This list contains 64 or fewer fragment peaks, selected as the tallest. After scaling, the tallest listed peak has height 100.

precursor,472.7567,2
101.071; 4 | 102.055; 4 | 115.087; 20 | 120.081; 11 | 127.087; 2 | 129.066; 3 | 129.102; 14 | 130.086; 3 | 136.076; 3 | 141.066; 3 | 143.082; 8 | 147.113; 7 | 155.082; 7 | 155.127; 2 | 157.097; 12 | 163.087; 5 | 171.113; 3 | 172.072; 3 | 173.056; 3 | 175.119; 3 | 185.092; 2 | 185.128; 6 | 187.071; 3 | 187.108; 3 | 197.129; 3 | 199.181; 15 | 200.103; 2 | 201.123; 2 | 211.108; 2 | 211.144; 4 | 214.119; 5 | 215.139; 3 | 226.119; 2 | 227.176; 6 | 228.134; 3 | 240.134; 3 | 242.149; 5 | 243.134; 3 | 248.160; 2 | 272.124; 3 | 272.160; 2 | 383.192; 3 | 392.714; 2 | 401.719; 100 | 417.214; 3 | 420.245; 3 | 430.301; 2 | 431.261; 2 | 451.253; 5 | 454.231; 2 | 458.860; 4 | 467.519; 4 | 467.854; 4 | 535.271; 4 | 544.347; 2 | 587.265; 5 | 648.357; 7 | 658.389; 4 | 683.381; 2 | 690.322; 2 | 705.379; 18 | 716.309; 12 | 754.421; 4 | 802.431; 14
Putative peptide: [+43.0058]-VPGIDATTK 99%
Mods: carbamylation on the N-terminus
Chemical formula: C40H69N11O15
Bonds covered: 7 of 8
Source protein: Neuroblast differentiation-associated protein AHNAK (AHNAK, Q09666)
Location: 5347-5355
Taxon: Homo sapiens
Neutral mass: 943.499 Da
Residues the ladder does not order: A6-T7
Interpreted peaks: 401.72 is y8(2+) | 115.09 is a1 | 705.38 is y7 | 802.43 is y8 | 129.10 is y1-H2O | 143.08 is b1 | 155.08 is PG internal | 147.11 is y1 | 648.36 is y6 | 535.27 is y5 | 171.11 is GI internal | 130.09 is y1-NH3 | 420.25 is y4 | 240.13 is b2 | 187.07 is DA internal | 383.19 is PGID internal | 248.16 is y2 | 127.09 is PG-CO internal | 454.23 is PGIDA internal | 392.71 is y8-H2O(2+)

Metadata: The sample was sourced from Homo sapiens. Conditions of this sample: material: cells; strain: 143B.TK- and its rho0 derivative (mixed); method: SILAC labelling, Q Exactive; silac mix: rho0 cells versus parental 143B.TK- cells. For digestion, trypsin was used. The peptide ions were fragmented by HCD.